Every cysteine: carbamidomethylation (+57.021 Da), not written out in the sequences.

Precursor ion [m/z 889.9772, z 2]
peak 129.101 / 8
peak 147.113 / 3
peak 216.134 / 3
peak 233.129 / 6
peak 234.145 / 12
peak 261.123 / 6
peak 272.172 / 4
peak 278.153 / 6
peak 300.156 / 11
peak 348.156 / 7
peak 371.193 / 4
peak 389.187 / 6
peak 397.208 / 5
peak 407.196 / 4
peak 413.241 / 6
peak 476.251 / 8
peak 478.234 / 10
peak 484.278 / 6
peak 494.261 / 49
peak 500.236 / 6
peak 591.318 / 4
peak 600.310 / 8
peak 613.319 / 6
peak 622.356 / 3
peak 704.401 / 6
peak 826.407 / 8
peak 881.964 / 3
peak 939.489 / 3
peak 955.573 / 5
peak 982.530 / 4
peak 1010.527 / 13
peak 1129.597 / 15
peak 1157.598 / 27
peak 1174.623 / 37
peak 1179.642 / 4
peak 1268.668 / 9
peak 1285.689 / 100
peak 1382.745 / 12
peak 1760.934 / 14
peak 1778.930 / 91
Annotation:
* 129.10 = y1-18
* 147.11 = y1
* 216.13 = y2-18
* 233.13 = int(PY-28)
* 234.15 = y2
* 261.12 = int(PY)
* 348.16 = int(PYS)
* 397.21 = y3
* 476.25 = y4-18
* 494.26 = y4
* 600.31 = b5
* 622.36 = y5
* 826.41 = b7
* 939.49 = b8
* 982.53 = a9
* 1010.53 = b9
* 1129.60 = a10
* 1157.60 = b10
* 1179.64 = y10
* 1268.67 = b11-17
* 1285.69 = b11
* 1382.75 = b12
Leading candidate: NSELRPELAFKPYSK
Reliability: high
Chemical formula: C81H127N21O24; Precursor error: +2.0 ppm; Backbone bonds with an ion: 9 of 14; Observed mass: 1777.940 Da; Order taken from the database: N1-R5, P6-E7

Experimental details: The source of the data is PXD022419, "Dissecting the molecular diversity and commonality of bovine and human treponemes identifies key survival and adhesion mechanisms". Sample details: organism: Treponema phagedenis; material: cell pellet. enzyme=trypsin. The instrument was Q Exactive.